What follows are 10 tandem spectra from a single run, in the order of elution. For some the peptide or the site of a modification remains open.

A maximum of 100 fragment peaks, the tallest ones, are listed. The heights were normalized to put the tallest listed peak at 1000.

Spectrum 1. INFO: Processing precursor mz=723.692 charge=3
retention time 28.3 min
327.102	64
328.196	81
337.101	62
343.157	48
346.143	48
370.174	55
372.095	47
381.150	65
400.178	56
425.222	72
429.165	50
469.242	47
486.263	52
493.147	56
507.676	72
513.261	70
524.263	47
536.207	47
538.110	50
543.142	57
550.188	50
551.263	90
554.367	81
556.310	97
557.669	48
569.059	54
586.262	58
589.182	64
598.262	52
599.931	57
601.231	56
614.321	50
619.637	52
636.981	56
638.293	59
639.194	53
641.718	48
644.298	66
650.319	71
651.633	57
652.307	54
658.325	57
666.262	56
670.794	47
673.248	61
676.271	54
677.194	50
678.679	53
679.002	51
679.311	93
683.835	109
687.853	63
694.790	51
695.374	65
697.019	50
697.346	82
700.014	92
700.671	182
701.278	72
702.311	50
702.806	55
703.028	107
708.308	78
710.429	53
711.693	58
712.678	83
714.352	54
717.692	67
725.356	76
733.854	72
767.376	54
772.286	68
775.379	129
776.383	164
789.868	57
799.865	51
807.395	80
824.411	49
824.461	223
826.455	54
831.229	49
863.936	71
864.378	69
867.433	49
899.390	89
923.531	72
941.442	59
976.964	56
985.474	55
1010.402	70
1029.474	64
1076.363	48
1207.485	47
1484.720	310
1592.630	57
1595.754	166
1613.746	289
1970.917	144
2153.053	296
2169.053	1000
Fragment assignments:
| m/z | ion |
|---|---|
| 2169.053 | p+ |
| 1484.720 | y14+ |
| 1613.746 | y15+ |
| 824.461 | y7+ |
| 1595.754 | y15-H2O+ |
| 556.310 | b5+ |
| 700.014 | y19+++ |
| 328.196 | b3+ |
| 807.395 | y15++ |
| 725.356 | b7-NH3+ |
| 425.222 | b4-H2O+ |
| 733.854 | y14-H2O++ |
| 923.531 | y8+ |
| 863.936 | y16++ |
| 717.692 | p-H2O+++ |
| 381.150 | internal DHQ |
| 976.964 | y18-NH3++ |
| 985.474 | y18++ |
| 714.352 | y13++ |
Potential peptides:
- AKQDIEGGNDM[Oxidation]AVDHQALLK - good, 90%
Molecular formula: C90H149N27O33S; Calculated mass: 2168.0532 Da; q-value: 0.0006

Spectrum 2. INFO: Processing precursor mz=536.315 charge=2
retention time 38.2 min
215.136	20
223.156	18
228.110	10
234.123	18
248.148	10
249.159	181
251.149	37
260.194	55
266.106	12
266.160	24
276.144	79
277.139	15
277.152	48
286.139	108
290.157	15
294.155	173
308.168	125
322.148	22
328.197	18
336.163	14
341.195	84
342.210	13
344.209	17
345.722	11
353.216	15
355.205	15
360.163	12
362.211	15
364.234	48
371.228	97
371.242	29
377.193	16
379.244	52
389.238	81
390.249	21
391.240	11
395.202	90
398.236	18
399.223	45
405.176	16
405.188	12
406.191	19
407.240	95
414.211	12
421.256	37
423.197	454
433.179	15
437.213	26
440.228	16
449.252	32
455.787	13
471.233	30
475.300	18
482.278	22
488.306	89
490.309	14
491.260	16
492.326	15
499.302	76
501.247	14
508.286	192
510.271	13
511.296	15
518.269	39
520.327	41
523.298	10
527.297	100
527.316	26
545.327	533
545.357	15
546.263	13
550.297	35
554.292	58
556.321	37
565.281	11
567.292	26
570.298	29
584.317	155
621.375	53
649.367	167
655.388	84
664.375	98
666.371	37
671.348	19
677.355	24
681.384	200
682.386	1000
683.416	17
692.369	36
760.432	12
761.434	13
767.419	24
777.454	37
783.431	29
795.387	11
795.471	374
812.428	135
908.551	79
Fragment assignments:
| m/z | ion |
|---|---|
| 682.386 | y6+ |
| 545.327 | y5+ |
| 423.197 | internal HGVE |
| 795.471 | y7+ |
| 249.159 | a2+ |
| 294.155 | internal HGV |
| 584.317 | b5+ |
| 812.428 | b7+ |
| 308.168 | internal IHG |
| 286.139 | internal GVE |
| 527.297 | b4+ |
| 664.375 | y6-H2O+ |
| 371.228 | y3-H2O+ |
| 407.240 | internal IHGV |
| 488.306 | y4+ |
| 389.238 | y3+ |
| 908.551 | y8+ |
| 499.302 | a4+ |
| 260.194 | y2+ |
| 277.152 | b2+ |
| 364.234 | internal IIH |
| 399.223 | internal GVEL |
| 421.256 | internal IIHG |
| 777.454 | y7-H2O+ |
| 251.149 | internal IH |
| 556.321 | a5+ |
| 398.236 | y7++ |
| 223.156 | internal IH-CO |
Potential peptides:
- YIIHGVELK - firm, 99%
Molecular formula: C51H82N12O13; Calculated mass: 1070.6124 Da; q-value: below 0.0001

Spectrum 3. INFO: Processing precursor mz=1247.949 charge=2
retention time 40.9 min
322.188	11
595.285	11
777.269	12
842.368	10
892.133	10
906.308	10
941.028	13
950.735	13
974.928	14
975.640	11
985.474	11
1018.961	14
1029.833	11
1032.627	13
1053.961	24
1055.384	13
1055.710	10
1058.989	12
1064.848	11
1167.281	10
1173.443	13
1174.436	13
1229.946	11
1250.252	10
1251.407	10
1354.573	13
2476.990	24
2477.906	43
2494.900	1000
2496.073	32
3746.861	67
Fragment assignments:
| m/z | ion |
|---|---|
| 2494.900 | p+ |
| 1174.436 | y10+ 13C |
| 1173.443 | y10+ |
| 777.269 | b7+ |
| 322.188 | y2+ |
| 595.285 | y5+ |
| 906.308 | b8+ |
| 1251.407 | b11+ |
Potential peptides:
- DC[Carbamidomethyl]LDGTDEANC[Carbamidomethyl]ADESC[Carbamidomethyl]SSGEFR - good, 90%
Molecular formula: C94H143N29O45S3; Calculated mass: 2493.8955 Da; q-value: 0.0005

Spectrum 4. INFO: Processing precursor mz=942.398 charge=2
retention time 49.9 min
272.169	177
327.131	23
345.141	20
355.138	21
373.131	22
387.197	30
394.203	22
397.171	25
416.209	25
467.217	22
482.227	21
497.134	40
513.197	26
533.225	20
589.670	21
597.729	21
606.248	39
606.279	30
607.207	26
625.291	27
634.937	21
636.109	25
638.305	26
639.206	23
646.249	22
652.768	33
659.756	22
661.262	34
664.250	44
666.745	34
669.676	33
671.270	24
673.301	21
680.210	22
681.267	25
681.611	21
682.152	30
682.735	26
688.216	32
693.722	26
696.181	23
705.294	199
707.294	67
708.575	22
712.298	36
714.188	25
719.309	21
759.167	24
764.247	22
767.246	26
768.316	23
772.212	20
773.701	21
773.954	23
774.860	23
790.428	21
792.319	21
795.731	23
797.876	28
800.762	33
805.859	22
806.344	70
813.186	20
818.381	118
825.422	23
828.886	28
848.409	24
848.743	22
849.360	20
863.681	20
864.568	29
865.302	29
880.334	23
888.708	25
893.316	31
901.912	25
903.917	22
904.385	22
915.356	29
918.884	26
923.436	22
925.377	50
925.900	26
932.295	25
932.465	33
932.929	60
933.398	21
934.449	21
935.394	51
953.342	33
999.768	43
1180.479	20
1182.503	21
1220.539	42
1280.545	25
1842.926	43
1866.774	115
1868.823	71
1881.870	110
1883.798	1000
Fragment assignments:
| m/z | ion |
|---|---|
| 1883.798 | p+ |
| 705.294 | y6+ |
| 272.169 | y2+ |
| 818.381 | y7+ |
| 664.250 | b6+ |
| 1220.539 | y10+ |
| 953.342 | b8+ |
| 387.197 | y3+ |
| 1280.545 | b11+ |
| 805.859 | y14++ |
| 646.249 | b6-H2O+ |
| 933.398 | p-H2O++ |
| 849.360 | y15++ |
Potential peptides:
- WSSSTDC[Carbamidomethyl]ELITC[Carbamidomethyl]GDPR - firm, 99%
Molecular formula: C76H118N22O30S2; Calculated mass: 1882.7826 Da; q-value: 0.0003

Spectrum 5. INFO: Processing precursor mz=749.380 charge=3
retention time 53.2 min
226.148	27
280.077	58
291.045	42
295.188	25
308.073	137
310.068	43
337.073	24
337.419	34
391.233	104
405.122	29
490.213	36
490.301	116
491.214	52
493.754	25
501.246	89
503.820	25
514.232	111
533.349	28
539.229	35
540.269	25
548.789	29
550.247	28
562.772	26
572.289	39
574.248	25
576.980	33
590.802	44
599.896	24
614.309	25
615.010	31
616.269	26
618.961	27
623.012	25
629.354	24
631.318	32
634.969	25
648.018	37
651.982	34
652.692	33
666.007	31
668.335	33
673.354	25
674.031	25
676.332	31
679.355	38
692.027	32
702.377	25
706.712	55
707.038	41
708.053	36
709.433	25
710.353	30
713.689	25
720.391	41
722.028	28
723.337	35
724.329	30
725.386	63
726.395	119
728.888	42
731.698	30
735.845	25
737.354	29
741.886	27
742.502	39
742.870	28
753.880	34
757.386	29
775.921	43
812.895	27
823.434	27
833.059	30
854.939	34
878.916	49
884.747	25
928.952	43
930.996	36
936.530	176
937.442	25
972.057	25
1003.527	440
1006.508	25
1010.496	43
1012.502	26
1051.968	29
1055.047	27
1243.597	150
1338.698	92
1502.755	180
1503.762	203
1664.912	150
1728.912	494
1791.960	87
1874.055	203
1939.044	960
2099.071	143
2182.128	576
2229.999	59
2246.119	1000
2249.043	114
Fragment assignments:
| m/z | ion |
|---|---|
| 2246.119 | p+ |
| 1939.044 | y17+ |
| 1728.912 | y15+ |
| 1003.527 | y9+ |
| 1503.762 | y13+ |
| 1243.597 | b10+ |
| 1664.912 | y15-CH4SO+ |
| 2099.071 | y18+ |
| 308.073 | b2+ |
| 726.395 | internal PKPM[Oxidation]QK |
| 490.301 | y4+ |
| 514.232 | internal PGMID |
| 391.233 | y3+ |
| 501.246 | internal KPM[Oxidation]Q |
| 280.077 | a2+ |
| 878.916 | b15++ |
| 679.355 | b6-CH4SO+ |
| 405.122 | b3+ |
| 812.895 | b14-NH3++ |
| 493.754 | y9-NH3++ |
Potential peptides:
- M[Oxidation]C[Carbamidomethyl]PLPKPM[Oxidation]QKPGMIDVPFK - good, 90%
Molecular formula: C100H164N24O26S4; Calculated mass: 2245.1131 Da; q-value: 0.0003

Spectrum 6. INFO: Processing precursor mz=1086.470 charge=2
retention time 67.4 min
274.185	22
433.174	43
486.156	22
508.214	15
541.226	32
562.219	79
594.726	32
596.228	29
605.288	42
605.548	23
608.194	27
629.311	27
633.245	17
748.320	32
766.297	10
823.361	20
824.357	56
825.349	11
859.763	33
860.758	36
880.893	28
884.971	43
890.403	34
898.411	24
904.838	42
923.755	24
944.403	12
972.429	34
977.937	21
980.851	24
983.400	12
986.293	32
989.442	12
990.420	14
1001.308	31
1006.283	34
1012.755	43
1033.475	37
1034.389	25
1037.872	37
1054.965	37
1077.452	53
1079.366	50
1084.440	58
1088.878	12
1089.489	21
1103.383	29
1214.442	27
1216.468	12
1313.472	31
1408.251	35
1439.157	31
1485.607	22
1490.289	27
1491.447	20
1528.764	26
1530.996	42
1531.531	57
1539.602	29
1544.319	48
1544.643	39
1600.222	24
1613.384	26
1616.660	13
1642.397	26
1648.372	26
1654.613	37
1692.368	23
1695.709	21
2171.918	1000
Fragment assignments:
| m/z | ion |
|---|---|
| 2171.918 | p+ |
| 562.219 | b5+ |
| 1084.440 | y9+ |
| 1077.452 | p-H2O++ |
| 433.174 | b4+ |
| 605.288 | y5+ |
| 274.185 | y2+ |
| 823.361 | y7+ |
| 633.245 | b6+ |
| 983.400 | y8+ |
Potential peptides:
- M[Oxidation]AVDEADQLVTC[Carbamidomethyl]SMDDTVR - good, 90%
Molecular formula: C85H142N24O36S3; Calculated mass: 2170.9181 Da; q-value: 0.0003

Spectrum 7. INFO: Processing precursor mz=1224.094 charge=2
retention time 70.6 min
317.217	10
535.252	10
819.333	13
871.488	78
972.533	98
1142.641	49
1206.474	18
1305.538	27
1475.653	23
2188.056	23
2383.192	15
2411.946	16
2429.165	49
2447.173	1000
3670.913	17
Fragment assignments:
| m/z | ion |
|---|---|
| 2447.173 | p+ |
| 972.533 | y10+ |
| 871.488 | y9+ |
| 1142.641 | y12+ |
| 1305.538 | b11+ |
| 1475.653 | b13+ |
| 1206.474 | b10+ |
| 317.217 | y3+ |
Potential peptides:
- M[Oxidation]IQEQGDEC[Carbamidomethyl]VVGITPSADAIIGK - tentative, 60%

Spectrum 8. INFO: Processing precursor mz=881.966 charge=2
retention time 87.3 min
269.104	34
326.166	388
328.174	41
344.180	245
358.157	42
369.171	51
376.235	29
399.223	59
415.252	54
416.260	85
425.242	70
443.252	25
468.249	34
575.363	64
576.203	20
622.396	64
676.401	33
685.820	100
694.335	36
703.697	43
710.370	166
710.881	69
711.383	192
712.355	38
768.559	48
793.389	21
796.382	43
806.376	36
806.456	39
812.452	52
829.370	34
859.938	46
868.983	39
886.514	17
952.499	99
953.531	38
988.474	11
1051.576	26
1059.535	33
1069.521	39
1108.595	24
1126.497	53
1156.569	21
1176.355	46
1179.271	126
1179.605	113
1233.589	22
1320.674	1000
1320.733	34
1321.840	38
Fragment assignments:
| m/z | ion |
|---|---|
| 1320.674 | y12+ |
| 326.166 | b3-H2O+ |
| 344.180 | b3+ |
| 710.370 | y13++ |
| 952.499 | y8+ |
| 425.242 | b4-H2O+ |
| 575.363 | y5+ |
| 415.252 | a4+ |
| 1069.521 | b10-H2O+ |
| 712.355 | b7+ |
| 694.335 | b7-H2O+ |
| 468.249 | y8-NH3++ |
| 676.401 | y6+ |
| 1051.576 | y9+ |
| 443.252 | b4+ |
| 1108.595 | y10+ |
Potential peptides:
- LTEVPDGVFETLSSLR - good, 90%
Molecular formula: C78H127N19O27; Calculated mass: 1761.9149 Da; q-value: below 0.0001

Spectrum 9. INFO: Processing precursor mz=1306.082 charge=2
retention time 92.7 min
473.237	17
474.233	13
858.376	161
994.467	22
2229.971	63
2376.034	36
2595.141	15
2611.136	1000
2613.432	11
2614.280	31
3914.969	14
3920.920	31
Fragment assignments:
| m/z | ion |
|---|---|
| 2611.136 | p+ |
| 858.376 | y7+ |
| 2229.971 | y18+ |
| 994.467 | b8+ |
| 473.237 | y4+ |
Potential peptides:
- SFFPESWLWDEESLPQC[Carbamidomethyl]PDNK - tentative, 60%

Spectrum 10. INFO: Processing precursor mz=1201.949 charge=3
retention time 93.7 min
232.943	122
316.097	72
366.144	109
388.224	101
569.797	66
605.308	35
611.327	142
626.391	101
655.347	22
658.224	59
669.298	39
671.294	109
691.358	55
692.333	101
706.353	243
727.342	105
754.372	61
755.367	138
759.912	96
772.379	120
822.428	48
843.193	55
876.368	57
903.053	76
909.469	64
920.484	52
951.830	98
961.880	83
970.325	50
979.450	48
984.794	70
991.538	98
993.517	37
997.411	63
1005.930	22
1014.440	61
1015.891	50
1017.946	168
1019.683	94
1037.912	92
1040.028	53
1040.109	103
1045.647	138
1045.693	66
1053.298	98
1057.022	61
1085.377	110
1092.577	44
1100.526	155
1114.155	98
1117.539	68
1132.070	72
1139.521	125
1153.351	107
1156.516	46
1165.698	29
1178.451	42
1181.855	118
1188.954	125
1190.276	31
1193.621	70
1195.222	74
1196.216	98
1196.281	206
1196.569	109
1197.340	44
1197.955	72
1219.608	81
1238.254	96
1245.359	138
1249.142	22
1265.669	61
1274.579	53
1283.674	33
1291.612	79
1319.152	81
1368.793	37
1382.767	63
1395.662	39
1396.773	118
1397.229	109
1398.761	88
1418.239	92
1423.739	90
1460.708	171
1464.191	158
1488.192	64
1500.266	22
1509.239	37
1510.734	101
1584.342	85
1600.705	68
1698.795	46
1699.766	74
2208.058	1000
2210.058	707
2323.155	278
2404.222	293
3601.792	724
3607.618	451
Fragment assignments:
| m/z | ion |
|---|---|
| 2208.058 | y21+ |
| 706.353 | y6+ |
| 1196.281 | p-NH3+++ |
| 755.367 | b8-NH3+ |
| 772.379 | b8+ |
| 1396.773 | b14+ |
| 991.538 | y9+ |
| 1193.621 | y11+ |
| 754.372 | b8-H2O+ |
| 1265.669 | b13-H2O+ |
| 691.358 | y13++ |
| 920.484 | y8+ |
| 1092.577 | y10+ |
| 605.308 | y5+ |
| 1283.674 | b13+ |
Potential peptides:
- LDVGSNSVPTLTVLPPSSEELSSTTTATLTC[Carbamidomethyl]LANK - good, 90%
Molecular formula: C153H259N39O58S; Calculated mass: 3602.8237 Da; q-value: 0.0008

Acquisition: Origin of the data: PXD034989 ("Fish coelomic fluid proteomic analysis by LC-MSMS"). The protein sample was treated with trypsin for digestion. The mass spectrometer was timsTOF Pro.